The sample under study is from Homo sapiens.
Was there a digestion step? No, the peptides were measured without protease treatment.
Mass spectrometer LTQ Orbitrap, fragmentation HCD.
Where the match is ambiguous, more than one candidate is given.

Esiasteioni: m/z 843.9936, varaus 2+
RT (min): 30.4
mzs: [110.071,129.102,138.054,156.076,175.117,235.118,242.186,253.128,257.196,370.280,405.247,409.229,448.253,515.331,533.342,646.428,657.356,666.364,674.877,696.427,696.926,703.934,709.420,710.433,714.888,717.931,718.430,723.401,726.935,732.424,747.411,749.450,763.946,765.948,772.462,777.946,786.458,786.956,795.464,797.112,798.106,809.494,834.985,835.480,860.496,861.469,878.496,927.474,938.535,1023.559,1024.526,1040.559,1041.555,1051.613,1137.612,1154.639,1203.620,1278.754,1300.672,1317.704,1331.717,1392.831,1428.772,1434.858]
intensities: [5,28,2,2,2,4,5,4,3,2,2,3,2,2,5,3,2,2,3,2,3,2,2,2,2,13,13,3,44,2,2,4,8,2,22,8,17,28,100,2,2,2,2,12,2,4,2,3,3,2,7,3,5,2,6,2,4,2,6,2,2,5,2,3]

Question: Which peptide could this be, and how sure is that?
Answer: LKKYLYEIARRHP
Confidence in the match: firm, 98%

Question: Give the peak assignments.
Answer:
- 786.956: b12^2 isotope
- 786.458: b12^2
- 718.430: b11^2 isotope
- 717.931: b11^2
- 835.480: precursor-NH3^2
- 777.946: b12-NH3^2
- 1024.526: y8-NH3
- 1137.612: y9-NH3
- 1300.672: y10-NH3
- 242.186: b2
- 110.071: H immonium
- 533.342: b4
- 1041.555: y8
- 253.128: y2
- 749.450: y6
- 861.469: y7-NH3
- 235.118: y2-H2O
- 1434.858: b11
- 723.401: y11^2
- 938.535: b7
- 646.428: b5
- 409.229: y3
- 714.888: y11-NH3^2
- 1317.704: y10
- 1278.754: b10
- 1154.639: y9
- 405.247: b6^2
- 809.494: b6
- 709.420: b11-NH3^2
- 515.331: b4-H2O
- 834.985: precursor-H2O^2
- 1428.772: y11-NH3
- 370.280: b3
- 732.424: y6-NH3
- 878.496: y7
- 1051.613: b8

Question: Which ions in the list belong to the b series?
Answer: b2, b3, b4, b5, b6, b7, b8, b10, b11 and b12.